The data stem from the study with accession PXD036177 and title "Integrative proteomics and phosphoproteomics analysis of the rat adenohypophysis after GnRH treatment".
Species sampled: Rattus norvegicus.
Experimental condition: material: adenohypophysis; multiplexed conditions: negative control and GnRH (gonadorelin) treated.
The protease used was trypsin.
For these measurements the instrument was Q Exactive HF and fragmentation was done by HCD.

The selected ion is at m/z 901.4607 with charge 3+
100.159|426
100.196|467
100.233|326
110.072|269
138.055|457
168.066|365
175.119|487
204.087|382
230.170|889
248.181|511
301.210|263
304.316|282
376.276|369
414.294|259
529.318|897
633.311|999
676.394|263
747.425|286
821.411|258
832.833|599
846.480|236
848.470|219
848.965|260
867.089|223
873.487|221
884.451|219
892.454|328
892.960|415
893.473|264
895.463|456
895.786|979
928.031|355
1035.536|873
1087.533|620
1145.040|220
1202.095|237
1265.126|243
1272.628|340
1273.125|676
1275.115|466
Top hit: [TMT6plex]-ALDFAVSEYNK[TMT6plex]GSNDAYHSR (90%)
PTMs: a TMT 6/10/11-plex tag on the N-terminus and a TMT 6/10/11-plex tag on K11
Calculated monoisotopic mass: 2701.3502 Da
Error: +3.7 ppm
Share of listed intensity explained: 49%
Backbone bonds with an ion: 9 of 19
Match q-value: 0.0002
What each peak is:
100.159|426 ?
100.196|467 ?
100.233|326 ?
110.072|269 imm. H
138.055|457 ?
168.066|365 ?
175.119|487 y1
204.087|382 ?
230.170|889 intact tag
248.181|511 ?
301.210|263 b1
304.316|282 ?
376.276|369 ?
414.294|259 b2
529.318|897 b3
633.311|999 y5
676.394|263 b4
747.425|286 b5
821.411|258 ?
832.833|599 ?
846.480|236 b6
848.470|219 ?
848.965|260 b11++
867.089|223 ?
873.487|221 ?
884.451|219 ?
892.454|328 ?
892.960|415 ?
893.473|264 ?
895.463|456 prec-H2O+++
895.786|979 prec-NH3+++
928.031|355 ?
1035.536|873 b15++
1087.533|620 y17++
1145.040|220 y18++
1202.095|237 ?
1265.126|243 ?
1272.628|340 ?
1273.125|676 ?
1275.115|466 ?